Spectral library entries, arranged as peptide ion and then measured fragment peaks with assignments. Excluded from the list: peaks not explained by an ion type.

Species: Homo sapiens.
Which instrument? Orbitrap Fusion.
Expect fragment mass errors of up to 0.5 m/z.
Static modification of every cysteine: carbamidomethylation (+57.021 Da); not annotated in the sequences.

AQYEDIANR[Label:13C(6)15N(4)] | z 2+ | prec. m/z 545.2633
BEGIN PEAKS
- (136.10,24.3%) immonium Y
- (172.13,6.1%) a2
- (183.06,42.4%) b2-NH3
- (185.06,24.9%) y1
- (200.09,100.0%) b2
- (281.16,5.9%) y2-H2O
- (299.14,6.9%) y2
- (352.18,6.0%) y3-H2O
- (370.20,20.6%) y3
- (483.24,42.8%) y4
- (484.18,9.5%) y4 isotope
- (580.25,5.2%) y5-H2O
- (598.29,33.0%) y5
- (599.28,9.8%) y5 isotope
- (709.27,7.1%) y6-H2O
- (727.31,32.9%) y6
- (728.35,20.4%) y6 isotope
- (873.35,5.2%) y7-NH3
- (888.36,5.9%) b8-NH3
- (890.38,97.2%) y7
- (891.33,50.7%) y7 isotope
- (1001.35,11.6%) y8-NH3
- (1002.40,6.4%) y8-NH3 isotope
END PEAKS
Probability: 0.99